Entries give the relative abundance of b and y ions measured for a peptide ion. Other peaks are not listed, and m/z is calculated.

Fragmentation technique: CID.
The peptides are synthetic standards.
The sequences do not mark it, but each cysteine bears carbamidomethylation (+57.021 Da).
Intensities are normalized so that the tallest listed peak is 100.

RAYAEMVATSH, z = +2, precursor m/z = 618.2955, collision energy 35
243.109; 24 y(2)
344.156; 17 y(3)
361.668; 1 b(6)++
391.209; 1 b(3)
411.202; 11 b(7)++
415.194; 23 y(4)
423.195; 2 y(8)++
446.721; 8 b(8)++
462.246; 4 b(4)
497.245; 4 b(9)++
504.726; 2 y(9)++
514.262; 11 y(5)
540.245; 2 y(10)++
591.289; 27 b(5)
645.302; 10 y(6)
722.329; 24 b(6)
774.345; 2 y(7)
821.397; 52 b(7)
845.382; 8 y(8)
892.435; 50 b(8)
993.482; 63 b(9)
1008.445; 2 y(9)
1079.483; 3 y(10)
1080.514; 100 b(10)

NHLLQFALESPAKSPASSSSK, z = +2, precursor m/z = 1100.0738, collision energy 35
321.177; 2 y(3)
365.193; 19 b(3)
408.209; 4 y(4)
478.277; 14 b(4)
495.241; 14 y(5)
566.278; 5 y(6)
577.304; 1 b(10)++
606.336; 21 b(5)
625.830; 2 b(11)++
661.349; 2 b(12)++
663.331; 51 y(7)
688.357; 2 y(14)++
725.396; 7 b(13)++
750.363; 56 y(8)
753.404; 28 b(6)
768.912; 2 b(14)++
797.410; 2 y(16)++
817.438; 2 b(15)++
824.441; 40 b(7)
852.957; 5 b(16)++
861.439; 4 y(17)++
878.458; 15 y(9)
896.473; 5 b(17)++
917.981; 10 y(18)++
937.525; 43 b(8)
939.989; 11 b(18)++
949.495; 9 y(10)
974.523; 46 y(19)++
983.505; 9 b(19)++
1027.021; 16 b(20)++
1043.052; 12 y(20)++
1046.548; 100 y(11)
1066.568; 83 b(9)
1133.580; 98 y(12)
1153.600; 49 b(10)
1250.653; 4 b(11)
1262.622; 49 y(13)
1321.690; 11 b(12)
1375.706; 41 y(14)
1446.743; 36 y(15)
1449.785; 23 b(13)
1536.817; 14 b(14)
1593.812; 27 y(16)
1704.907; 20 b(16)
1721.870; 16 y(17)
1791.939; 5 b(17)
1834.954; 12 y(18)
1878.971; 1 b(18)
1948.039; 2 y(19)

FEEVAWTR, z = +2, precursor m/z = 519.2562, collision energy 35
175.119; 2 y(1)
276.167; 14 y(2)
277.118; 53 b(2)
406.161; 27 b(3)
462.246; 35 y(3)
505.229; 27 b(4)
533.283; 58 y(4)
576.266; 16 b(5)
632.352; 35 y(5)
761.394; 100 y(6)
762.346; 42 b(6)
863.393; 3 b(7)
890.437; 4 y(7)

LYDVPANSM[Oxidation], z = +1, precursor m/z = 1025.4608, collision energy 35
367.128; 2 y(3)
392.182; 1 b(3)
491.250; 1 b(4)
535.218; 100 y(5)
634.286; 6 y(6)
659.340; 2 b(6)
749.313; 2 y(7)
773.383; 5 b(7)
860.415; 7 b(8)

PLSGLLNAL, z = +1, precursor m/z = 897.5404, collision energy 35
298.176; 4 b(3)
317.182; 1 y(3)
355.198; 7 b(4)
430.266; 2 y(4)
468.282; 41 b(5)
543.350; 2 y(5)
581.366; 56 b(6)
600.372; 4 y(6)
687.404; 14 y(7)
695.409; 34 b(7)
766.446; 100 b(8)
800.488; 3 y(8)

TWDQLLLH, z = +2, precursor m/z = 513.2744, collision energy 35
156.077; 3 y(1)
269.161; 7 y(2)
288.134; 44 b(2)
382.245; 13 y(3)
403.161; 9 b(3)
462.751; 8 y(7)++
495.329; 20 y(4)
531.220; 2 b(4)
623.388; 11 y(5)
644.304; 5 b(5)
738.414; 100 y(6)
757.388; 3 b(6)
870.472; 2 b(7)
924.494; 1 y(7)

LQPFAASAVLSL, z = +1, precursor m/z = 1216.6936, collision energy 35
557.308; 1 b(5)
628.345; 5 b(6)
660.393; 3 y(7)
715.377; 3 b(7)
731.430; 2 y(8)
786.414; 24 b(8)
885.483; 91 b(9)
975.551; 38 y(10)
998.567; 100 b(10)
1085.599; 84 b(11)
1103.609; 19 y(11)

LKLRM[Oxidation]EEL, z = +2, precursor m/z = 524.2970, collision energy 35
242.186; 7 b(2)
261.145; 5 y(2)
329.707; 4 b(5)++
355.270; 2 b(3)
390.187; 1 y(3)
394.228; 11 b(6)++
403.707; 2 y(6)++
458.750; 100 b(7)++
467.755; 78 y(7)++
511.371; 4 b(4)
658.407; 7 b(5)
693.324; 10 y(5)
787.449; 7 b(6)
806.408; 30 y(6)
916.492; 4 b(7)
934.503; 2 y(7)

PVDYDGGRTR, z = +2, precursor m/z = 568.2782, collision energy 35
175.119; 6 y(1)
197.128; 6 b(2)
273.659; 38 y(5)++
276.167; 3 y(2)
312.155; 15 b(3)
331.172; 3 y(6)++
412.704; 100 y(7)++
470.218; 14 y(8)++
475.219; 8 b(4)
481.222; 5 b(9)++
489.289; 6 y(4)
519.752; 9 y(9)++
546.311; 89 y(5)
590.246; 35 b(5)
661.338; 5 y(6)
824.401; 6 y(7)
860.390; 5 b(8)
939.428; 3 y(8)
961.437; 9 b(9)